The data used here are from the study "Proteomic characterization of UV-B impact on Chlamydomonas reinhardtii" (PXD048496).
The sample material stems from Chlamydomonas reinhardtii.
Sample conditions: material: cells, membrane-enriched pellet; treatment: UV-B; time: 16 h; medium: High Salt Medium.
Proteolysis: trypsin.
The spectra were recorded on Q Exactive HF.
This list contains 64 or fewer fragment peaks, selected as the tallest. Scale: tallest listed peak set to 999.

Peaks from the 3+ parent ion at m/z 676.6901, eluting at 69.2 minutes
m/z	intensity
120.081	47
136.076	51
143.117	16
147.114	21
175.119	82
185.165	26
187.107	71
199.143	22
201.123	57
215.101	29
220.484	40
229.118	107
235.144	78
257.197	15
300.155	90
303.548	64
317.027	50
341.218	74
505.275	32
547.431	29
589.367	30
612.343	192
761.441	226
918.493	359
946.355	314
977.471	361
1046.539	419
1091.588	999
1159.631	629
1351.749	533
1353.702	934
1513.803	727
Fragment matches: 175.12 = y1; 201.12 = a2; 229.12 = b2; 300.16 = b3; 341.22 = int(VLQ); 1046.54 = y8; 1159.63 = y9; 1513.80 = y13
Peptide call: LDAAGSPASVLQQLC[Carbamidomethyl]DKVR
Confidence: strong
Molecular formula: C85H146N26O29S
Calculated monoisotopic mass: 2027.0470 Da
Precursor error: +0.7 ppm
Intensity explained: 33%
Bonds covered: 6 of 18
Protein: Uncharacterized protein (CHLRE_10g452450v5, A0A2K3DB95)
Location: 480-498
Taxon: Chlamydomonas reinhardtii
Precursor neutral mass: 2027.048 Da
Order not fixed by the main ion series: L1-D2, A4-S6, P7-V10, Q12-V18